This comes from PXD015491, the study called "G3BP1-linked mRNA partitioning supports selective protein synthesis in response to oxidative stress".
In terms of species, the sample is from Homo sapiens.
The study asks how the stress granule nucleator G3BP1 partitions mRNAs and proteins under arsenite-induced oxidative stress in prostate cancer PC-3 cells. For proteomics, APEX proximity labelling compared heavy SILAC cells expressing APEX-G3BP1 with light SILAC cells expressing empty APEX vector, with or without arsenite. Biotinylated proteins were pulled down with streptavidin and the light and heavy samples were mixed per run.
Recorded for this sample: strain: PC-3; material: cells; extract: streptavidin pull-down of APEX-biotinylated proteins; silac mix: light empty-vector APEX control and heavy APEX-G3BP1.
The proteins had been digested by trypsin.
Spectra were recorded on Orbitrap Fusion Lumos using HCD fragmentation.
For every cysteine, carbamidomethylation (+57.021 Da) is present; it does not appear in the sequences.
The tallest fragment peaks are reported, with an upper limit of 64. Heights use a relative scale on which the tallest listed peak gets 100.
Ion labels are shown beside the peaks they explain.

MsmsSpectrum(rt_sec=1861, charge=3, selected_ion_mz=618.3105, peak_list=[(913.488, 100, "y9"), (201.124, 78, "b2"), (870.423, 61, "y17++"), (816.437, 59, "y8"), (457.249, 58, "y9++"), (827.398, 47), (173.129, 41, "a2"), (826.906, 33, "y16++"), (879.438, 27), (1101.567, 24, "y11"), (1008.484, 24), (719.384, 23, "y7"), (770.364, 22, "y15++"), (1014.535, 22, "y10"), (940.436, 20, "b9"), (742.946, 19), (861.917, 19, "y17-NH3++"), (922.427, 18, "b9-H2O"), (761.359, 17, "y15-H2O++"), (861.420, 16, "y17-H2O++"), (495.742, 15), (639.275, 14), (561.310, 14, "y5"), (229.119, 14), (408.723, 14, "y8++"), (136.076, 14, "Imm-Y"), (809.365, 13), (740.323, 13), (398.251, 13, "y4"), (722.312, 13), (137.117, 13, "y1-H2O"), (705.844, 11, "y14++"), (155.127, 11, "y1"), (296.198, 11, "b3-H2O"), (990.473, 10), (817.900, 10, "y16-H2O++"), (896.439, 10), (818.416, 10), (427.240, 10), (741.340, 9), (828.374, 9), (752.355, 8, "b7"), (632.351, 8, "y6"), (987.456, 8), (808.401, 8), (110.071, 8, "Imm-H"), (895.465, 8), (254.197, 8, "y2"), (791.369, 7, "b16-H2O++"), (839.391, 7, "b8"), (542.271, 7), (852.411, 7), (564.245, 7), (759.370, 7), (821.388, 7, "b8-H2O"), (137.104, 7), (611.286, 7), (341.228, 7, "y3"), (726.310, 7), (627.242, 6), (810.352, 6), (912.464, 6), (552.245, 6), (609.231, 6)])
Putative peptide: LSLEGDHSTPPSAYGSVK(+8.01)
Confidence in the match: 0.99
Close rivals: none close
Error: +0.1 ppm
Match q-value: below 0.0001
Neutral mass: 1851.910 Da